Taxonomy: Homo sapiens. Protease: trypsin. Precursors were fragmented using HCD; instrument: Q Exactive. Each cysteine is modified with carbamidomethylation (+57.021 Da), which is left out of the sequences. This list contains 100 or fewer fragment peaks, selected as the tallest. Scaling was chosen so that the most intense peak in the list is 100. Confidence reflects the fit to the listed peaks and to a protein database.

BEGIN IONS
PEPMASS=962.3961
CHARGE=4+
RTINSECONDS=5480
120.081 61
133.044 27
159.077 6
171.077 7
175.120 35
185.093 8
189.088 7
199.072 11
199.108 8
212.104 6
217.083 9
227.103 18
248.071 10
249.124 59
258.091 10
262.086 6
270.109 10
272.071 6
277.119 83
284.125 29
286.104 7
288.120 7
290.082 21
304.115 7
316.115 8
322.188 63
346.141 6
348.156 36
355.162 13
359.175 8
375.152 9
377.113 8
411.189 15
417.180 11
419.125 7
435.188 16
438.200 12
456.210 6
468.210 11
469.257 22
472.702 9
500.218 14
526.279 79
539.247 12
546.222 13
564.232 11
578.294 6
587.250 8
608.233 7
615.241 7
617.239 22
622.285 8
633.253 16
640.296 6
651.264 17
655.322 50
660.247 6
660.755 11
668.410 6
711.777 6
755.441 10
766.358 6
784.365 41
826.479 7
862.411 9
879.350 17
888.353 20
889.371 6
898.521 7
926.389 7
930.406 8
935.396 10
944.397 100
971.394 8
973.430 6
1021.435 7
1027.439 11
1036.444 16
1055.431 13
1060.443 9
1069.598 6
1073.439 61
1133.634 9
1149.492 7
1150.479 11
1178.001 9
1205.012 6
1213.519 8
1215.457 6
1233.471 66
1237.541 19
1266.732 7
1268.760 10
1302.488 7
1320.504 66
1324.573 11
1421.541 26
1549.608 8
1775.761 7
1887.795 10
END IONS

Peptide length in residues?
33 residues in total.

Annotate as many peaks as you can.
175.120 y1, 322.188 y2, 469.257 y3, 526.279 y4, 655.322 y5, 784.365 y6, 944.397 y7, 472.702 y7++, 1073.439 y8, 1233.471 y9, 617.239 y9++, 1320.504 y10, 660.755 y10++, 1421.541 y11, 1549.608 y13, 888.353 y15++, 277.119 b2, 348.156 b3, 435.188 b4, 564.232 b5, 651.264 b6, 1021.435 b9, 1150.479 b10, 1887.795 b16, 1036.444 b18++, 1149.492 b20++, 1178.001 b21++, 1213.519 b22++, 766.358 y6-H2O, 926.389 y7-H2O, 1055.431 y8-H2O, 1215.457 y9-H2O, 608.233 y9-H2O++, 1302.488 y10-H2O, 879.350 y15-H2O++, 971.394 y17-H2O++, 417.180 b4-H2O, 546.222 b5-H2O, 633.253 b6-H2O, 935.396 b16-H2O++, 1027.439 b18-H2O++, 249.124 a2, 159.077 internal-AS, 171.077 internal-TS-H2O, 185.093 internal-SP, 189.088 internal-TS, 199.072 internal-SE-H2O, 199.108 internal-PE-CO, 217.083 internal-SE, 227.103 internal-PE, 248.071 internal-SC, 258.091 internal-PC, 262.086 internal-EC-CO, 270.109 internal-EAS-H2O, 272.071 internal-EC-H2O, 284.125 internal-PEG, 286.104 internal-SES-H2O, 288.120 internal-EAS, 290.082 internal-EC, 304.115 internal-SES, 316.115 internal-EEG, 355.162 internal-PEGA, 375.152 internal-ASES, 377.113 internal-SCE, 411.189 internal-PSPE, 419.125 internal-ECE, 456.210 internal-PEGAT, 468.210 internal-PSPEG, 500.218 internal-PCLE, 539.247 internal-PSPEGA, 578.294 internal-PEHTL, 660.247 internal-PCLEC, 120.081 F immonium, 133.044 C(cam) immonium

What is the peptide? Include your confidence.
FEASESPCLECPEHTLPSPEGATSCECEEGFFR - secure, 99%

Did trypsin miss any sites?
No.